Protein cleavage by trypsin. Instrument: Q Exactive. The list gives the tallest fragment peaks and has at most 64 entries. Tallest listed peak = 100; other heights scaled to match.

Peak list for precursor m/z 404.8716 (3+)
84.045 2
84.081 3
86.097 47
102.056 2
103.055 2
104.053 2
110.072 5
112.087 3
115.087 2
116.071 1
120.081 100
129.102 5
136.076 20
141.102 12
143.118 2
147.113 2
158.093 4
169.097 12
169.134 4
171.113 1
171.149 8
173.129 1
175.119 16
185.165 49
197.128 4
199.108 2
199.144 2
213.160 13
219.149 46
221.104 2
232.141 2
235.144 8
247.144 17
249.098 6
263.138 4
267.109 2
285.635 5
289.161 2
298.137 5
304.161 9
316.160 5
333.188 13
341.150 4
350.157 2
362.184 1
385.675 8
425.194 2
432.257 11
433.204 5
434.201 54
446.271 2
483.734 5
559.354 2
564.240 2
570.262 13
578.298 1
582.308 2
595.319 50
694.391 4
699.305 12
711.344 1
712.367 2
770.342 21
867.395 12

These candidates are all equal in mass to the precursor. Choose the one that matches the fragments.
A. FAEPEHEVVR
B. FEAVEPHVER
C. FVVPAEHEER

Which one? C, FVVPAEHEER. Counting the matched b and y ions gives 1 for A, 2 for B and 13 for C.

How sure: 99%
Assigned peaks: 120.081 is immonium F, 434.201 is y7²⁺, 219.149 is a2, 770.342 is y6, 247.144 is b2, 175.119 is y1, 570.262 is y4, 867.395 is y7, 169.097 is int PA, 699.305 is y5, 141.102 is int PA-CO, 304.161 is y2, 385.675 is y6²⁺, 171.149 is int VV-CO, 249.098 is int EH-H2O, 110.072 is immonium H, 483.734 is y8²⁺, 433.204 is y3, 285.635 is y4²⁺, 298.137 is int PAE, 341.150 is y5-H2O²⁺, 169.134 is int VP-CO, 158.093 is y1-NH3, 197.128 is int VP, 112.087 is immonium R-NH3, 425.194 is y7-H2O²⁺, 267.109 is int EH, 102.056 is immonium E, 199.144 is int VV, 350.157 is y5²⁺, 84.045 is immonium E-H2O, 564.240 is int PAEHE
Probable co-eluting peptide: LVYVTGR/2 at m/z 404.24, with 213.160 is b2, 232.141 is y2, 333.188 is y3, 432.257 is y4, 595.319 is y5, 694.391 is y6